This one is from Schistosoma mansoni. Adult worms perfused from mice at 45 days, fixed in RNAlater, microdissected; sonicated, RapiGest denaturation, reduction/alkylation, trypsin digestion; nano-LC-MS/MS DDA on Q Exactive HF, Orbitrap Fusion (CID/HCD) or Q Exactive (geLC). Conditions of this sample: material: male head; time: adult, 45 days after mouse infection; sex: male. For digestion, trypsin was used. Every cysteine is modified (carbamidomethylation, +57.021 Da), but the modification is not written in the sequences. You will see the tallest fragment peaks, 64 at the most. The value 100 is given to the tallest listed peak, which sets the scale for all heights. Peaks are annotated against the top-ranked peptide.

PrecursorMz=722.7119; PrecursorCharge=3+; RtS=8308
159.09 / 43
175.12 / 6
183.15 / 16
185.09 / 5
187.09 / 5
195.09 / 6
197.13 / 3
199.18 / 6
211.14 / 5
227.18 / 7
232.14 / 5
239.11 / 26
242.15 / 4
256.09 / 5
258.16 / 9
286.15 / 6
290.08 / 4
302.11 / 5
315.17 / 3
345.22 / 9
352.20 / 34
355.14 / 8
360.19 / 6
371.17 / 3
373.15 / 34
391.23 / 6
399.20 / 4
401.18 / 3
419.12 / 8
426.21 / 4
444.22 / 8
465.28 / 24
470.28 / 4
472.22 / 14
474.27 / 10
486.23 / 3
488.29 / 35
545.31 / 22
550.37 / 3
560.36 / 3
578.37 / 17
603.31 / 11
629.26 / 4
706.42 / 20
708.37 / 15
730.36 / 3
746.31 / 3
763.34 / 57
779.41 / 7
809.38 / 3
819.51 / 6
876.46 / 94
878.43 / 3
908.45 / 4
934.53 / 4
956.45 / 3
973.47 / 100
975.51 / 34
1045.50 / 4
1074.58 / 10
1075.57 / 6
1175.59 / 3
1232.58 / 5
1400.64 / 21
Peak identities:
- y1 +R, 175.12
- y2 +G, 232.14
- y3 +I, 345.22
- y4 +E, 474.27
- y5 +E, 603.31
- y6 +C, 763.34
- y8 +PI, 973.47
- y11 +GTT, 1232.58
- b2 +TH, 239.11
- b3 +L, 352.20
- b4 +L, 465.28
- b5 +L, 578.37
- b6 +Q, 706.42
- b7 +L, 819.51
- b8 +D, 934.53
- y6-NH3, 746.31
- y8-NH3, 956.45
- b5-H2O, 560.36
- b10-H2O, 1074.58
- b10-NH3, 1075.57
- a5, 550.37
- internal-PI-CO, 183.15
- internal-LL-CO, 199.18
- internal-PI, 211.14
- internal-LL, 227.18
- internal-LQ, 242.15
- internal-CE, 290.08
- internal-CEE, 419.12
- internal-TPIC, 472.22
- internal-PICEE, 629.26
Candidate: THLLLQLDGTTPICEEIGR (high, 99%)
Molecular formula: C93H156N26O31S | Calculated mass: 2165.1151 Da | Precursor error: -0.5 ppm | Share of listed intensity explained: 50% | Cleavages seen: 14 of 18 | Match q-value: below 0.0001 | Taxon: Schistosoma mansoni | Observed mass: 2165.114 Da